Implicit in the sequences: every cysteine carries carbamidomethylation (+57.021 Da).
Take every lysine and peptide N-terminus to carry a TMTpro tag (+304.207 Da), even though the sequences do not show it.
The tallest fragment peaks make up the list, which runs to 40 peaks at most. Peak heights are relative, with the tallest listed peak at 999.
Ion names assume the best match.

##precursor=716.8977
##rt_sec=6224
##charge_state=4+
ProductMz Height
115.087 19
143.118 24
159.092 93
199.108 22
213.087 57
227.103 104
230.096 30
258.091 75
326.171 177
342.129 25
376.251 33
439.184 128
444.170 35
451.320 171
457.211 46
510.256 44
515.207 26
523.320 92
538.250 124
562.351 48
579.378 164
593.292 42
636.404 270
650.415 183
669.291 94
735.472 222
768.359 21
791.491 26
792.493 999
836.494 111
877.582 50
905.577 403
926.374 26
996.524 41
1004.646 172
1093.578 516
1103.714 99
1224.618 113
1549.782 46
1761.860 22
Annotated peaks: immonium W (159.09) | internal PE-CO (199.11) | internal PD (213.09) | internal PE (227.10) | internal PC-CO (230.10) | internal PC (258.09) | internal PEV (326.17) | internal DPE (342.13) | b1 (376.25) | internal PDPE (439.18) | internal PCW (444.17) | y1 (451.32) | internal PEVM (457.21) | internal PCWA (515.21) | b2 (523.32) | internal PDPEV (538.25) | y2-NH3 (562.35) | y2 (579.38) | b3 (636.40) | y3 (650.42) | internal PDPEVM (669.29) | b4 (735.47) | b5 (792.49) | y4 (836.49) | a6 (877.58) | b6 (905.58) | y5 (996.52) | b7 (1004.65) | y6 (1093.58) | b8 (1103.71) | y7 (1224.62) | y10 (1549.78) | y12 (1761.86)
Proposed sequence: AFLVGIVVPDPEVMPCWAQK (confidence 0.99)
PTMs: only the fixed ones; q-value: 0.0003; Protein match: Long-chain-fatty-acid--CoA ligase 6 (Acsl6, P33124); Position in protein: 595-614; Taxon: Rattus norvegicus; Residues whose order the peaks leave open: P9-D10, P11-V13

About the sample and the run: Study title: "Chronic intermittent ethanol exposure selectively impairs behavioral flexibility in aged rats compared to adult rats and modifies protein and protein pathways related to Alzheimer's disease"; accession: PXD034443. The biological source of the sample is Rattus norvegicus. Experimental condition: material: hippocampus; time: young adult (8 weeks old at start); tmt mix: ethanol gavage and water gavage rats; fraction: 19. Enzyme used for proteolysis: trypsin. Which instrument? Q Exactive HF.